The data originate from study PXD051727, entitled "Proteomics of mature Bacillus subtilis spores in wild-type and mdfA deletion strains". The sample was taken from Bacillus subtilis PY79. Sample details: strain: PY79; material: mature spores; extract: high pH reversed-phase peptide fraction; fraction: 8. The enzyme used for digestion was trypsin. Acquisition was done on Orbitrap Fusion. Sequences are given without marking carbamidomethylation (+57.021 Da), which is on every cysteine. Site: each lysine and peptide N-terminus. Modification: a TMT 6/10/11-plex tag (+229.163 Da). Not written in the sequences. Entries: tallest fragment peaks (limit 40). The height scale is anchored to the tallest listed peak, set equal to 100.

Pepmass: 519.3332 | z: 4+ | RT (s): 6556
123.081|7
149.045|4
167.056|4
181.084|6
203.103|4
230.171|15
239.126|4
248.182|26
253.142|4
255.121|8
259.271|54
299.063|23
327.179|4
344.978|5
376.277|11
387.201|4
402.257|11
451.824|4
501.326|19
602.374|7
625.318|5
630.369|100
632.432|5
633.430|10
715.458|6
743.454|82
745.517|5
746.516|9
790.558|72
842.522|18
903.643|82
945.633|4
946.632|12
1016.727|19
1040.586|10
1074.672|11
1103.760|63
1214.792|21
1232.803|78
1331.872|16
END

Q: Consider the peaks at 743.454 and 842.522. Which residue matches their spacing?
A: It works out to 99.068, which fits valine (V) (residue mass 99.068).

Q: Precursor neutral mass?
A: With 1.00728 as the proton mass, (m/z − 1.00728) × 4 = 2073.304 Da.

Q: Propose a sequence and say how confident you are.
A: TAVELVESLLGKK 0.99

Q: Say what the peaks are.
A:
m/z 376.277: y1 +K
m/z 790.558: y3 +GK
m/z 903.643: y4 +L
m/z 1016.727: y5 +L
m/z 1103.760: y6 +S
m/z 1232.803: y7 +E
m/z 1331.872: y8 +V
m/z 402.257: b2 +TA
m/z 501.326: b3 +V
m/z 630.369: b4 +E
m/z 743.454: b5 +L
m/z 842.522: b6 +V
m/z 1214.792: y7-H2O
m/z 1040.586: b8-H2O
m/z 602.374: a4
m/z 715.458: a5
m/z 230.171: cleaved tag

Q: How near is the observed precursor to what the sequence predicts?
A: The mass error is +0.9 ppm, as the calculated m/z is 519.3327.